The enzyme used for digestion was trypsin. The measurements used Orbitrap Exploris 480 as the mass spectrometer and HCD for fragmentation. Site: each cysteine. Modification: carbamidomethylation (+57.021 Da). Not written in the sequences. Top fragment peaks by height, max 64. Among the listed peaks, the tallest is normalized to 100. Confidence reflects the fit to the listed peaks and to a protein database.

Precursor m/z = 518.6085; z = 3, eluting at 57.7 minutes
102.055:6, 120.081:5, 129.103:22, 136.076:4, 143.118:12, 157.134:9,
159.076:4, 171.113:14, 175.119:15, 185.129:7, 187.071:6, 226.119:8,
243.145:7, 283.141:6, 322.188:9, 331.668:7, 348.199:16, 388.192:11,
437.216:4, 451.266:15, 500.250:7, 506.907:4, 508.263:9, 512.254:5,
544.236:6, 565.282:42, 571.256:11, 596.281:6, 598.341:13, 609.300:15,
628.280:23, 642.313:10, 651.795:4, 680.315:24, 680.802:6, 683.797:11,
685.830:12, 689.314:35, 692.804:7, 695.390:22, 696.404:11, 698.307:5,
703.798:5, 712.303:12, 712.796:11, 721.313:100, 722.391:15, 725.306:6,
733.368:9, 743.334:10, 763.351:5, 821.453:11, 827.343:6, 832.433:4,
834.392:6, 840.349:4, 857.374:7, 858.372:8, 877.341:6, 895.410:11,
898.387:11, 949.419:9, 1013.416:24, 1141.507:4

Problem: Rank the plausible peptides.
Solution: HVEAQPAVITADRF, probability 99%

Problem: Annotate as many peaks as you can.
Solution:
Imm-E	102.055
Imm-F	120.081
b5++	283.141
y2	322.188
b6++	331.668
b4	437.216
y5	609.300
y6	722.391
b7	733.368
y7	821.453
b8	832.433
Likely interfering peptide: VREDENNPFYLR (3+, m/z 517.92): y1 175.119, y3 451.266, b4 500.250, y4 598.341, y5 695.390, b6 743.334, b7 857.374